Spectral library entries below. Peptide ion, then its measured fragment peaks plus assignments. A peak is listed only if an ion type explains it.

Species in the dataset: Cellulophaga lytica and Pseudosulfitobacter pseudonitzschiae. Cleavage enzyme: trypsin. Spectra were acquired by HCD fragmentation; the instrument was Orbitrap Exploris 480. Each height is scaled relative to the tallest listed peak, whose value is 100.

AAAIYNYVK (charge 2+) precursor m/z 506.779
115.087 [56] [a2] 129.103 [26] [y1-H2O] 130.087 [7] [y1-NH3] 136.076 [16] [imm Y] 143.082 [64] [b2] 147.113 [18] [y1]
157.134 [31] [AI-CO internal] 185.129 [10] [AI internal] 214.119 [38] [b3] 246.181 [10] [y2] 278.114 [17] [YN internal] 391.199 [9] [IYN internal]
409.246 [15] [y3] 441.177 [22] [YNY internal] 523.292 [21] [y4] 686.351 [100] [y5] 799.435 [45] [y6] 870.472 [58] [y7]
941.505 [10] [y8]
Probability correct: 0.99

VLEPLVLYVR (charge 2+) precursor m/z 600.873
102.055 [2] [imm E] 175.119 [4] [y1] 183.149 [8] [PL-CO internal] 185.165 [43] [a2] 211.144 [8] [PL internal] 213.160 [39] [b2]
215.140 [2] [LE-CO internal] 243.134 [4] [LE internal] 274.187 [2] [y2] 310.212 [4] [PLV internal] 314.207 [1] [a3] 342.203 [6] [b3]
421.244 [5] [b4-H2O] 423.296 [1] [PLVL internal] 430.274 [24] [y7++] 437.251 [13] [y3] 534.327 [2] [b5-H2O] 550.335 [29] [y4]
649.403 [27] [y5] 762.488 [14] [y6] 842.513 [2] [y7-NH3] 859.541 [100] [y7] 970.579 [4] [y8-H2O] 988.584 [38] [y8]
1101.658 [4] [y9]
Probability correct: 0.99

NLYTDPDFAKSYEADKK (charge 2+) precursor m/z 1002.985
129.102 [17] [y1-H2O] 136.076 [40] [imm Y] 200.139 [61] [a2] 228.134 [54] [b2] 275.208 [30] [y2] 380.146 [15] [YTD internal]
391.197 [50] [b3] 461.272 [9] [y4] 492.246 [9] [b4] 589.257 [14] [b5-H2O] 607.273 [18] [b5] 699.849 [56] [y12++]
757.363 [10] [y13++] 807.885 [18] [y14++] 840.409 [22] [y7] 889.420 [46] [y15++] 968.506 [14] [y8] 1039.540 [11] [y9]
1186.612 [17] [y10] 1252.586 [16] [b11] 1380.685 [9] [y12-H2O] 1398.692 [100] [y12] 1513.719 [18] [y13] 1614.770 [26] [y14]
1730.758 [11] [b15] 1777.840 [9] [y15]
Probability correct: 0.99

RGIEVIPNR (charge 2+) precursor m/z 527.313
175.119 [35] [y1] 369.187 [20] [y3-NH3] 456.258 [15] [b4] 518.801 [100] [prec-NH3++] 555.328 [13] [b5] 598.370 [11] [y5]
640.416 [13] [a6] 668.411 [32] [b6] 879.505 [18] [b8] 897.523 [22] [y8]
Probability correct: 0.99